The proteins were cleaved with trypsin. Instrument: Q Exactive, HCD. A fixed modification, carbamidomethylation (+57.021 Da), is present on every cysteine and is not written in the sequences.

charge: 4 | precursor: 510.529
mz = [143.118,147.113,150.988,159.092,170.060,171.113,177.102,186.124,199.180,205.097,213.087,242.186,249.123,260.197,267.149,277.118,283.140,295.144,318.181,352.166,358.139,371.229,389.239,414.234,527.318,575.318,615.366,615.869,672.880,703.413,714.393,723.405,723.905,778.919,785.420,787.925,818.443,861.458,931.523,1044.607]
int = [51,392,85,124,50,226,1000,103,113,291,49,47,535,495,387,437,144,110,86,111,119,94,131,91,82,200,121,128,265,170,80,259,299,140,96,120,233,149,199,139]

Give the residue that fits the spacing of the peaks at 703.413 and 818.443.
The peaks are 115.030 apart, matching aspartate (D) with residue mass 115.027.

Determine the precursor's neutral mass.
2038.087 Da, found by subtracting 1.00728 from the m/z and multiplying the difference by 4.

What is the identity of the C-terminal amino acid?
K, that is, lysine.

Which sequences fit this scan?
IGFFETN[Deamidated]GKLIDKWEIK - high

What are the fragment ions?
177.102 is int GF-CO; 249.123 is int FE-CO; 260.197 is y2; 277.118 is int FE; 147.113 is y1; 267.149 is int FF-CO; 723.905 is y12 2+ M+1; 205.097 is int GF; 672.880 is y11 2+; 723.405 is y12 2+; 818.443 is y6; 171.113 is b2; 575.318 is y4; 931.523 is y7; 703.413 is y5; 861.458 is y14 2+; 778.919 is y13-H2O 2+; 1044.607 is y8; 389.239 is y3; 615.869 is y10 2+ M+1; 159.092 is imm(W); 615.366 is y10 2+; 787.925 is y13 2+; 352.166 is int GFF; 295.144 is int FF; 186.124 is int GK; 371.229 is y3-H2O; 414.234 is int N[Deamidated]GKL; 318.181 is b3; 714.393 is y12-H2O 2+; 143.118 is a2; 242.186 is y2-H2O

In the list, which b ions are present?
b2 and b3.